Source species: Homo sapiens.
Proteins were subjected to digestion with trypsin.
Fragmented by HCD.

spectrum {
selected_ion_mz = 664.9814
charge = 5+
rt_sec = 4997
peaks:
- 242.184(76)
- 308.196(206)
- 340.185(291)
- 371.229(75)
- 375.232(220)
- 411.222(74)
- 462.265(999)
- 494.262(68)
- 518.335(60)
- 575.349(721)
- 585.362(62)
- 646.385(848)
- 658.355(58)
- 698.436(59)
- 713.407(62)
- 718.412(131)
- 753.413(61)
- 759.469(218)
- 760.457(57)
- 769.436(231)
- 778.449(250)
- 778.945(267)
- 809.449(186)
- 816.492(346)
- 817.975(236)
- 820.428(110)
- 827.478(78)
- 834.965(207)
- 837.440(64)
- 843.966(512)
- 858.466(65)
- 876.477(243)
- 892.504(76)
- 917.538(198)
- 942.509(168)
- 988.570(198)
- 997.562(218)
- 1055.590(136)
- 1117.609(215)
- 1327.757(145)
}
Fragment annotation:
375.232,y3 +SLR
462.265,y4 +S
575.349,y5 +L
646.385,y6 +A
759.469,y7 +L
816.492,y8 +G
917.538,y9 +T
988.570,y10 +A
1117.609,y11 +E
1327.757,y13 +PL
769.436,y15++ +PL
817.975,y16++ +P
242.184,b2 +LK
371.229,b3 +E
585.362,b5 +LT
698.436,b6 +L
827.478,b7 +E
942.509,b8 +D
1055.590,b9 +L
778.449,b14++
843.966,b15++ +M
892.504,b16++ +P
997.562,b18++ +PL
809.449,y16-NH3++
834.965,b15-H2O++
308.196,internal-PPL
340.185,internal-PLE
411.222,internal-PLEA
518.335,internal-PPLPL
778.945,b14++ 13C
Hits:
1. LKELTLEDLKITGTMPPLPLEATGLALSSLR: firm
Mods: none
Chemical formula: C149H258N36O46S
Calculated mass: 3319.8677 Da
Precursor mass error: +0.9 ppm
Bond coverage: 20 of 30
Protein match: Monocyte differentiation antigen CD14 (CD14, P08571)
Position in protein: 118-148
Taxon: Homo sapiens
Measured neutral mass: 3319.871 Da